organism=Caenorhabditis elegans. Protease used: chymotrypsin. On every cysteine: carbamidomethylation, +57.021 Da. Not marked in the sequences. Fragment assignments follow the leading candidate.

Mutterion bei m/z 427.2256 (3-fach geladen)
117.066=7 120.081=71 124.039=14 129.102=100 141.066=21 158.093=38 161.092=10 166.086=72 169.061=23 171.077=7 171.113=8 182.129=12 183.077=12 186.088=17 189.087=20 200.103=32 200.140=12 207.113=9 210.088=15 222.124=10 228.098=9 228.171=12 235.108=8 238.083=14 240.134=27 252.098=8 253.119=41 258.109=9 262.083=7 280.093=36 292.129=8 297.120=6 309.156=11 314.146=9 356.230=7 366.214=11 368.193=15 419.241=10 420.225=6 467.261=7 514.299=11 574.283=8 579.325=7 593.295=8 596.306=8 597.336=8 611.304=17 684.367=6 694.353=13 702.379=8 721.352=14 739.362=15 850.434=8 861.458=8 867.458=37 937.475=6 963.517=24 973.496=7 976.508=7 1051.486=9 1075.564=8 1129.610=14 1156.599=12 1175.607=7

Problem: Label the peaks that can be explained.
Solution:
  166.086 y1
  253.119 y2
  611.304 y5
  739.362 y6
  867.458 y7
  186.088 b2
  314.146 b3
  235.108 y2-H2O
  593.295 y5-H2O
  721.352 y6-H2O
  850.434 y7-NH3
  169.061 b2-NH3
  297.120 b3-NH3
  158.093 a2
  356.230 internal-QVK
  514.299 internal-KQEK
  120.081 imm(F)

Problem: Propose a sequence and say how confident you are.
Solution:
1) NAQVKQEKTSF: 99%

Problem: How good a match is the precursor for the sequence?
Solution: The expected m/z is 427.2262, making the error -1.4 ppm.

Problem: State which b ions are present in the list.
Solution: b2 and b3.

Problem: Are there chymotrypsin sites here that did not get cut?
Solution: Count: 0.

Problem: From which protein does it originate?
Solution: NADH dehydrogenase [ubiquinone] flavoprotein 1, mitochondrial (nuo-1, Q17880), residues 33 to 43.